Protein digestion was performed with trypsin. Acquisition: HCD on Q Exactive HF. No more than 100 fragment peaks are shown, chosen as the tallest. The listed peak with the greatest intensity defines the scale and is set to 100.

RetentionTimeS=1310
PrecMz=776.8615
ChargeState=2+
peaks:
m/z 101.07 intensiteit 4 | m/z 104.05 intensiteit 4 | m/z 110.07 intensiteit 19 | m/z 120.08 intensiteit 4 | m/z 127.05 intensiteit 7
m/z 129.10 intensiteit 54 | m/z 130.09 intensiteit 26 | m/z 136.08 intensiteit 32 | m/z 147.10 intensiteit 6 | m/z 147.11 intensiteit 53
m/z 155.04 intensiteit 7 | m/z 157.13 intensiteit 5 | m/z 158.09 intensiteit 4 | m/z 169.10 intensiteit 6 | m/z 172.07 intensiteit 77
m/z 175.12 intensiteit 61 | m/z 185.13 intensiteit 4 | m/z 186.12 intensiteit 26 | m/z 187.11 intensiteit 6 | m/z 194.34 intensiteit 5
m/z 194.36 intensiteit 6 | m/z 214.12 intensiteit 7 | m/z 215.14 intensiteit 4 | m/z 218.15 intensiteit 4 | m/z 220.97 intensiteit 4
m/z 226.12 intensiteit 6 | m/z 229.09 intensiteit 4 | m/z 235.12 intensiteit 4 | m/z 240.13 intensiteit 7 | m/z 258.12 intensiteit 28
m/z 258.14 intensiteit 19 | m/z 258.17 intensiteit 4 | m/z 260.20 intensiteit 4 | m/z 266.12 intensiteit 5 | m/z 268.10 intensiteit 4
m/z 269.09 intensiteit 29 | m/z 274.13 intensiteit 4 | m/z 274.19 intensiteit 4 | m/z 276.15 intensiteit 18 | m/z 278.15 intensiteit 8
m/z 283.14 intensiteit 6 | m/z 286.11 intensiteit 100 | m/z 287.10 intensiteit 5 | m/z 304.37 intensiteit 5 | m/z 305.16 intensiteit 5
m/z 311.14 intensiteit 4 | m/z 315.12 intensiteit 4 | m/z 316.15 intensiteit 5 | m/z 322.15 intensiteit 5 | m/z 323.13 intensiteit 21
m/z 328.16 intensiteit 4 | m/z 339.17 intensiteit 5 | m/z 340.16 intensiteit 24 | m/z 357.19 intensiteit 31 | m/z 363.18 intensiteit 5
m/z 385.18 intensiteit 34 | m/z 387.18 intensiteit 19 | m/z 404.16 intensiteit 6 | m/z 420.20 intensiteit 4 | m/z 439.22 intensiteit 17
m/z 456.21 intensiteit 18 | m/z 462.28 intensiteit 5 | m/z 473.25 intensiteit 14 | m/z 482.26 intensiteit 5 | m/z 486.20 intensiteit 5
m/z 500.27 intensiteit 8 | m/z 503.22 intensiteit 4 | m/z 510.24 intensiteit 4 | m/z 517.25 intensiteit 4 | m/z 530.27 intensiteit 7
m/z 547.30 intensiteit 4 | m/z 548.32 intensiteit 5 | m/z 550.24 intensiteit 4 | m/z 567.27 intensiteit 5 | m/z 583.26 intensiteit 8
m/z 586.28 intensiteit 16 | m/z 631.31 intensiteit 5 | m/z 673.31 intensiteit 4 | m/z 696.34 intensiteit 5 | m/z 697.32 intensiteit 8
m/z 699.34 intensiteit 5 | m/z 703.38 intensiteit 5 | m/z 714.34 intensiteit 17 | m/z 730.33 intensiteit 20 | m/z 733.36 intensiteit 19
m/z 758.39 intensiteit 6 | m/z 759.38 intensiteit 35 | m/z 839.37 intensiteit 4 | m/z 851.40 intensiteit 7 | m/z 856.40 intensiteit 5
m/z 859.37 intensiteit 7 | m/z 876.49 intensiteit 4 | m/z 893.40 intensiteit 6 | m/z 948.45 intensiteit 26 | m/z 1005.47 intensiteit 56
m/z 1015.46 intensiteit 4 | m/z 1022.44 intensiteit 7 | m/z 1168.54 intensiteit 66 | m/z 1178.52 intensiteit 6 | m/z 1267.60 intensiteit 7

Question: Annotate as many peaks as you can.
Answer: {"y1 +K": 147.11, "y2 +E": 276.15, "y3 +Y": 439.22, "y4 +F": 586.28, "y5 +Q": 714.34, "y6 +H": 851.40, "y7 +P": 948.45, "y8 +G": 1005.47, "y9 +Y": 1168.54, "y10 +V": 1267.60, "b2 +GN": 172.07, "b3 +N": 286.11, "b4 +V": 385.18, "b8": 839.37, "y1-H2O": 129.10, "y1-NH3": 130.09, "y2-H2O": 258.14, "y5-H2O": 696.34, "y5-NH3": 697.32, "b2-NH3": 155.04, "b3-H2O": 268.10, "b3-NH3": 269.09, "a3": 258.12, "a4": 357.19, "internal NV-CO": 186.12, "internal NV": 214.12, "internal NN": 229.09, "internal PH": 235.12, "internal HQ": 266.12, "internal FY-CO": 283.14, "internal FY": 311.14, "internal NNV": 328.16, "internal PHQ": 363.18, "internal GPHQ": 420.20, "internal PHQF": 510.24, "internal PHQFY": 673.31, "imm(Q)": 101.07, "imm(H)": 110.07, "imm(F)": 120.08, "imm(Y)": 136.08}

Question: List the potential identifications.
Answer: GNNVYGPHQFYEK [0.99]

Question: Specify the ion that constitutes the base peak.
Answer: Identity of m/z 286.11: b3 - the first 3 residues (GNN), charge 1+.

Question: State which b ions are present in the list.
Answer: b2, b3, b4 and b8.

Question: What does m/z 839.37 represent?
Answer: m/z 839.37: b8, the first 8 residues (GNNVYGPH), charge 1+.